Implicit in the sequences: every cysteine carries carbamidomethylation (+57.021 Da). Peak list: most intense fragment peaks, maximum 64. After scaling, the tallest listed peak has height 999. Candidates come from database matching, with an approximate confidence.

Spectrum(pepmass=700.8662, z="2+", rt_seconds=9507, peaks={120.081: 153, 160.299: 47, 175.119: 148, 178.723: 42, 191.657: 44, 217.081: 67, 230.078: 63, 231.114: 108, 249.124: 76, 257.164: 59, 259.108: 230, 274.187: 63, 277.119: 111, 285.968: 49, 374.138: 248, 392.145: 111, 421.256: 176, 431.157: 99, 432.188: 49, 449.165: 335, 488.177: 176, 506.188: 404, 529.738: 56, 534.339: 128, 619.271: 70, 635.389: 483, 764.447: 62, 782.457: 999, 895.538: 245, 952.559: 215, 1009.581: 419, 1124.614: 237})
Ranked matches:
#1 (fo)-FTDGGLFTLFVR [very likely]
Mods: formylation on the N-terminus | Formula: C67H97N15O18 | Calculated monoisotopic mass: 1399.7136 Da | Measured neutral mass: 1399.718 Da
Ion assignments: immonium F = 120.081, y1 = 175.119, int TD = 217.081, int DGG = 230.078, a2 = 249.124, y2-NH3 = 257.164, b2-H2O = 259.108, y2 = 274.187, b2 = 277.119, b3-H2O = 374.138, b3 = 392.145, y3 = 421.256, b4-H2O = 431.157, b4 = 449.165, b5-H2O = 488.177, b5 = 506.188, y4 = 534.339, b6 = 619.271, y5 = 635.389, y6-H2O = 764.447, y6 = 782.457, y7 = 895.538, y8 = 952.559, y9 = 1009.581, y10 = 1124.614

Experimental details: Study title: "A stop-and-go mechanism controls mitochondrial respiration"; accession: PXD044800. Organism(s): Saccharomyces cerevisiae. Recorded for this sample: material: mitochondria. Protease used: trypsin. MS instrument: Orbitrap Exploris 480.